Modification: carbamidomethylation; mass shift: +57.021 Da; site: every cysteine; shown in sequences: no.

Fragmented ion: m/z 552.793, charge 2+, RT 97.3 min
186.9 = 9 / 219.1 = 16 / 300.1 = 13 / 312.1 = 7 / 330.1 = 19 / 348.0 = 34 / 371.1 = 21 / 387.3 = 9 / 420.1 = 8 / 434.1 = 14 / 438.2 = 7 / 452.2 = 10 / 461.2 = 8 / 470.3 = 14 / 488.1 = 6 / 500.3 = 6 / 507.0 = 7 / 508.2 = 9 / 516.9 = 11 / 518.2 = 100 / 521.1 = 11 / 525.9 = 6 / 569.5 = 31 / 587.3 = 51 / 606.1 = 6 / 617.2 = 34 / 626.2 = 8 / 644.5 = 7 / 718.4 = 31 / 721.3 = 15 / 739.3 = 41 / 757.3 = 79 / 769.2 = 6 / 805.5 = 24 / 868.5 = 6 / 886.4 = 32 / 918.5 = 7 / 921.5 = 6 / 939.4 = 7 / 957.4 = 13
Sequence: SVLSTVGIEAE
Confidence: very high
Modifications: none
Calculated mass: 1103.5710 Da
Neutral mass: 1103.571 Da
Order not fixed by the main ion series: S1-V2
Fragment annotation: {"518.2": "y5", "757.3": "b8", "587.3": "b6", "739.3": "b8-H2O", "617.2": "y6", "348.0": "y3", "886.4": "b9", "718.4": "y7", "805.5": "y8", "330.1": "y3-H2O", "219.1": "y2", "470.3": "b5-H2O", "957.4": "b10", "300.1": "b3", "387.3": "b4", "186.9": "b2", "461.2": "y4", "939.4": "b10-H2O", "918.5": "y9", "644.5": "b7", "868.5": "b9-H2O", "488.1": "b5"}

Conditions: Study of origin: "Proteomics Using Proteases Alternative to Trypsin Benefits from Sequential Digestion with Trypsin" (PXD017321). The sample was sourced from Schizosaccharomyces pombe OY26. The sample: strain: oy26; material: whole cell lysate; extract: in-gel digest with GluC. Peptides were generated by digestion with Glu-C. Measured on LTQ Orbitrap Elite (CID). Fragment masses are of low resolution, good to about 0.5 m/z.